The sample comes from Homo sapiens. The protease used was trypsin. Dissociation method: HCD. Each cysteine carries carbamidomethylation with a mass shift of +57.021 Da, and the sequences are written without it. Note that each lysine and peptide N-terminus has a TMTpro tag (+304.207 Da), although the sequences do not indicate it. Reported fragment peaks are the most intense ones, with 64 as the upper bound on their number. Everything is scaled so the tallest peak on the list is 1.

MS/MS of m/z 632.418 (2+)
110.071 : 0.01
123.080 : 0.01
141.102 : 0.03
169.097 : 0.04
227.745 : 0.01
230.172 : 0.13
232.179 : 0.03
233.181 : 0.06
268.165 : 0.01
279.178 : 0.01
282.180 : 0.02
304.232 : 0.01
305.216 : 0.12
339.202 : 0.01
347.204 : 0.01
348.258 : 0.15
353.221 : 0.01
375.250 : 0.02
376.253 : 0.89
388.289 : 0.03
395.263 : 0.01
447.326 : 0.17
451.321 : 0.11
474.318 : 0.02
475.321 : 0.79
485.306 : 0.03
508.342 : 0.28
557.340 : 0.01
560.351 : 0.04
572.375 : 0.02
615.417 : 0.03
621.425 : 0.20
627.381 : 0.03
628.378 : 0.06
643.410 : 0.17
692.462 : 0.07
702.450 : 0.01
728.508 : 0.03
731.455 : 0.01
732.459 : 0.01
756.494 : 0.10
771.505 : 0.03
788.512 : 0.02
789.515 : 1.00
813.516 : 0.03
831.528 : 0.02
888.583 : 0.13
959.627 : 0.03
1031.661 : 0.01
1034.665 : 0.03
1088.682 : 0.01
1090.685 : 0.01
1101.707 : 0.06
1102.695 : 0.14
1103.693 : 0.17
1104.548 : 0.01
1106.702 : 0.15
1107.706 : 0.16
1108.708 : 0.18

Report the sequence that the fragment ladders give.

Precursor m/z 632.418, charge 2+, neutral mass 1262.821 Da.

y ladder from the C-terminus, baseline water + proton = 19.018:
y1 451.321: +432.303 = K(+304.21)
y2 508.342: +57.021 = G
y3 621.425: +113.083 = L/I
y4 692.462: +71.037 = A
y5 789.515: +97.053 = P
y6 888.583: +99.068 = V
Remainder from the last y ion to MH+: 375.25 = A with the terminal +304.21

For the b series, read from the N-terminus and start from a proton (1.007):
b1 376.253: +375.246 = A with the terminal +304.21
b2 475.321: +99.068 = V
b3 572.375: +97.054 = P
b4 643.410: +71.035 = A
b5 756.494: +113.084 = L/I
b6 813.516: +57.022 = G
Remainder from the last b ion to MH+ minus water: 432.30 = K(+304.21)

It matches AVPALGK, which is 1262.821 Da by calculation. Telling L from I takes more than these masses.

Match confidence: very high, 99%
Assigned peaks: 789.515 -> y5, 376.253 -> b1, 475.321 -> b2, 508.342 -> y2, 621.425 -> y3, 643.410 -> b4, 447.326 -> a2, 348.258 -> a1, 888.583 -> y6, 305.216 -> whole tag, 451.321 -> y1, 756.494 -> b5, 692.462 -> y4, 169.097 -> internal PA, 615.417 -> a4, 813.516 -> b6, 141.102 -> internal PA-CO, 572.375 -> b3, 282.180 -> internal PAL, 395.263 -> y5 2+, 268.165 -> internal VPA, 339.202 -> internal PALG